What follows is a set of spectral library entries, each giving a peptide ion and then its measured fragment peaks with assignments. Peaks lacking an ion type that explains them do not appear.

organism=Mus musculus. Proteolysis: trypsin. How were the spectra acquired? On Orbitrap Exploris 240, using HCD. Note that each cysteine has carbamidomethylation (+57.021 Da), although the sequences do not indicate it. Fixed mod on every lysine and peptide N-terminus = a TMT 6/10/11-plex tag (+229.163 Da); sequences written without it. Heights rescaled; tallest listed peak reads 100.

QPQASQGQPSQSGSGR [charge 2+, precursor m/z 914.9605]
[158.092,3] y1-17|[175.119,6] y1|[198.124,2] internal-PQ-28|[226.118,10] internal-PQ|[230.170,42] tag ion|[297.156,6] internal-PQA|[313.150,3] internal-QPS|[330.234,48] a1|[358.229,86] b1|[376.194,3] y4
[455.281,2] b2|[463.225,4] y5|[555.345,4] a3|[583.339,10] b3|[591.285,2] y6|[626.381,4] a4|[654.377,10] b4|[736.346,6] y15(2+)|[758.341,6] y8-17|[775.369,20] y8
[869.464,2] b6|[905.953,4] precursor-18(2+)|[906.446,18] precursor-17(2+)|[926.490,3] b7|[960.449,9] y10|[1026.553,4] a8|[1054.548,13] b8|[1088.507,3] y11|[1175.541,20] y12|[1246.577,21] y13
[1357.610,3] y14-17|[1374.641,5] y14|[1453.681,5] y15-18|[1454.670,8] y15-17|[1471.689,100] y15
Estimated confidence: high, 99%

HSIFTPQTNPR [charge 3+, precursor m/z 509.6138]
[110.071,10] immonium H|[112.087,4] immonium R-17|[120.081,73] immonium F|[158.092,3] y1-17|[175.119,15] y1|[184.118,4] b1(2+)|[198.123,5] internal-PQ-28|[218.629,6] b2-18(2+)|[221.128,4] internal-FT-28|[226.118,11] internal-PQ
[227.634,12] b2(2+)|[230.170,26] tag ion|[231.112,3] internal-FT-18|[249.123,3] internal-FT|[255.145,15] y2-17|[272.171,13] y2|[275.171,4] b3-18(2+)|[284.176,9] b3(2+)|[327.166,4] internal-TPQ|[339.234,4] a1
[348.176,7] y6-17(2+)|[356.690,18] y6(2+)|[367.229,28] b1|[369.188,6] y3-17|[386.214,5] y3|[399.229,4] b5-18(2+)|[426.266,7] a2|[436.250,18] b2-18|[441.209,6] internal-PQTN|[454.261,71] b2
[487.262,31] y4|[539.350,14] a3|[549.334,17] b3-18|[567.345,50] b3|[597.308,5] y5-18|[598.293,12] y5-17|[615.320,35] y5|[686.418,8] a4|[694.361,3] y6-18|[695.346,5] y6-17
[712.373,100] y6|[714.414,21] b4|[797.450,6] b5-18|[813.421,10] y7|[815.464,4] b5|[960.488,8] y8
Estimated confidence: high, 99%

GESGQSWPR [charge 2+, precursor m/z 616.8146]
[112.087,18] immonium R-17|[158.092,14] y1-17|[159.091,73] immonium W|[175.119,40] y1|[230.170,100] tag ion|[255.145,62] y2-17|[272.171,22] y2|[287.191,19] b1|[458.249,8] y3|[503.265,13] b3
[545.282,10] y4|[560.288,14] b4|[607.810,22] precursor-18(2+)|[660.351,10] a5|[688.346,43] b5|[730.361,10] y6|[747.384,22] a6|[757.367,21] b6-18|[775.378,66] b6|[817.393,25] y7
[933.462,31] a7|[943.446,10] b7-18|[961.456,23] b7
Estimated confidence: high, 99%

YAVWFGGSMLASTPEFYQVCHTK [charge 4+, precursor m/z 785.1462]
[110.071,23] immonium H|[120.081,100] immonium F|[136.076,18] immonium Y|[159.091,38] immonium W|[227.102,13] internal-PE|[230.170,23] tag ion|[374.170,8] internal-PEF|[376.275,33] y1|[477.322,16] y2|[563.339,33] b3
[614.380,12] y3|[769.386,27] y10(2+)|[774.412,28] y4|[873.481,16] y5|[1001.539,8] y6|[1010.529,8] b7|[1079.550,16] b8-18|[1097.562,17] b8|[1164.601,9] y7|[1228.602,8] b9
Estimated confidence: high, 99%

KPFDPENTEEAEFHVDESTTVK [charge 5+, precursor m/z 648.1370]
[110.071,82] immonium H|[120.081,31] immonium F|[230.170,32] tag ion|[376.275,89] y1|[447.256,54] y6(2+)|[473.791,100] b4(2+)|[475.344,37] y2|[576.391,18] y3|[586.839,21] b6(2+)|[643.859,20] b7(2+)
[685.377,6] b8-18(2+)|[758.906,7] b9(2+)|[823.426,12] b10(2+)|[923.466,10] b12(2+)|[923.967,15] b12(2+) 13C|[946.574,9] b4|[996.996,6] b13(2+)|[997.499,9] b13(2+) 13C
Estimated confidence: high, 99%